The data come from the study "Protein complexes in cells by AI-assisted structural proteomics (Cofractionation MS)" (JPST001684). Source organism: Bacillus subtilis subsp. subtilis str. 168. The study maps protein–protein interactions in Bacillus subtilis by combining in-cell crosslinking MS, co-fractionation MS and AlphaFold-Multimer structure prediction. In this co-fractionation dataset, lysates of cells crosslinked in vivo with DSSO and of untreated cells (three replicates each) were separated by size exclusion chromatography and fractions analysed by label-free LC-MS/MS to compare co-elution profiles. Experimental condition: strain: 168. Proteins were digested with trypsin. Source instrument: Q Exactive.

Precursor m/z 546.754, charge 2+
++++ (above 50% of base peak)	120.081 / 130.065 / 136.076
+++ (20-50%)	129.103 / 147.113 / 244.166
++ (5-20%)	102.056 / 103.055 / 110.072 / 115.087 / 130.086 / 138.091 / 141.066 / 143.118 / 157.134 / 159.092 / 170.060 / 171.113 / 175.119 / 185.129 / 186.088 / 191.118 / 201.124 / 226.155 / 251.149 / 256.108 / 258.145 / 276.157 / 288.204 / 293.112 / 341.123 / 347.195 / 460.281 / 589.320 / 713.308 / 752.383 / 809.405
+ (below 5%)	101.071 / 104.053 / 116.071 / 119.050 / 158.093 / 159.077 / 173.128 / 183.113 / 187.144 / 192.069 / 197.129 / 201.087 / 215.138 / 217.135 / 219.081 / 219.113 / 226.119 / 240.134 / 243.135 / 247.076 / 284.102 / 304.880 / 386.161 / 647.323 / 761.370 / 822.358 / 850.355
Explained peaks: 136.076 = immonium Y, 129.103 = y1-H2O, 147.113 = y1, 130.086 = y1-NH3, 347.195 = y3, 589.320 = y5, 752.383 = y6, 460.281 = y4, 102.056 = immonium E, 258.145 = y2-H2O, 809.405 = y7, 276.157 = y2, 256.108 = a2, 341.123 = b3, 159.092 = immonium W, 284.102 = b2
Best hit: N(-nh3)WGYELAEK
Reliability: 75%
Precursor neutral mass: 1091.493 Da